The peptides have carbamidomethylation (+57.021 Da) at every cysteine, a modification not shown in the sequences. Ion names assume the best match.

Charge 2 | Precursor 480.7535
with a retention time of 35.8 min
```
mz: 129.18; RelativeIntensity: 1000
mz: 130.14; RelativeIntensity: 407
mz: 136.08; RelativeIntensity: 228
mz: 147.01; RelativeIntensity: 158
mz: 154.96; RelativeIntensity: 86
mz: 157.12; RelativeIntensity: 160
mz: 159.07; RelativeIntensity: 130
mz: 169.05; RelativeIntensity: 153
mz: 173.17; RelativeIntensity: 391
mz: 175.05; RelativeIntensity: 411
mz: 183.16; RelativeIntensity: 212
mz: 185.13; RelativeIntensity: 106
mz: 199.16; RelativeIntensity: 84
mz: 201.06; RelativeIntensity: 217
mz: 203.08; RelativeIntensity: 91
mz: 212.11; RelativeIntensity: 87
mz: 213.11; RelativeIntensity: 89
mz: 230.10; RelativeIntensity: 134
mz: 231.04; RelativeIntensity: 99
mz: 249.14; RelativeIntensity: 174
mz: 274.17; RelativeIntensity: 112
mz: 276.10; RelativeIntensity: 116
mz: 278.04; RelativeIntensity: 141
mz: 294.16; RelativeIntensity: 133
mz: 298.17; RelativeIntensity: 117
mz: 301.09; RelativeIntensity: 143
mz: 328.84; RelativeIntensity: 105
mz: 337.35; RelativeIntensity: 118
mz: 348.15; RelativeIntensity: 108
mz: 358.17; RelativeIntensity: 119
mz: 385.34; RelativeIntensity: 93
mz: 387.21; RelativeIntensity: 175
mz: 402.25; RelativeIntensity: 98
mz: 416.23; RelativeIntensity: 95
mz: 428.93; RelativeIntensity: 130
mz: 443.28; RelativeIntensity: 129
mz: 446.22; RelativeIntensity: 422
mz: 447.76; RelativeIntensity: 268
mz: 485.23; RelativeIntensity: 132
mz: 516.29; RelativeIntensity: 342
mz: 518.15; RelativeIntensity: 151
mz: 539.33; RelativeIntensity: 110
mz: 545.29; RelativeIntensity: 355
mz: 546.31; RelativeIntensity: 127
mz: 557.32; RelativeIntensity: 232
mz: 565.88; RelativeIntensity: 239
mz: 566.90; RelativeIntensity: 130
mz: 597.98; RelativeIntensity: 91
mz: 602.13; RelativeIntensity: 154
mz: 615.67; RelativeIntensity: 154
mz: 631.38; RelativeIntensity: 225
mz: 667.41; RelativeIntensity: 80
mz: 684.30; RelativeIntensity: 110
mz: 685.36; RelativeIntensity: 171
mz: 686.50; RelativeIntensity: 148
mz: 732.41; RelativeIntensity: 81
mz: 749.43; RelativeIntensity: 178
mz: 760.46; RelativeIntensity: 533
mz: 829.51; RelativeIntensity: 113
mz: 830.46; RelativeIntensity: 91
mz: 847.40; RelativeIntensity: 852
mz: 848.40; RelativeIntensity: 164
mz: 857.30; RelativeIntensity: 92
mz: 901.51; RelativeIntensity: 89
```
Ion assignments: y1-18 157.12, a2 173.17, y1 175.05, b2-18 183.16, b2 201.06, y2 274.17, y3 387.21, y4 516.29, y5 631.38, y6 760.46, y7 847.40, y7 M+1 848.40
Call: LSEDELVR
Conf.: 99%
Modified residues: none | Calculated mass: 959.4924 Da | Precursor error: +0.1 ppm | Bonds covered: 7 of 7 | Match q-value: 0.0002 | From protein: Pantothenate kinase (coaA, A0R2V9) | Residues: 29-36 | Species: Mycolicibacterium smegmatis | Observed mass: 959.492 Da

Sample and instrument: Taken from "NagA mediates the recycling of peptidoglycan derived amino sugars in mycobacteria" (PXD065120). The biological material was derived from Mycolicibacterium smegmatis. The peptides come from proteins digested with trypsin. The measurements were made on Orbitrap Fusion. MS2 resolution: low (0.5 m/z tolerance).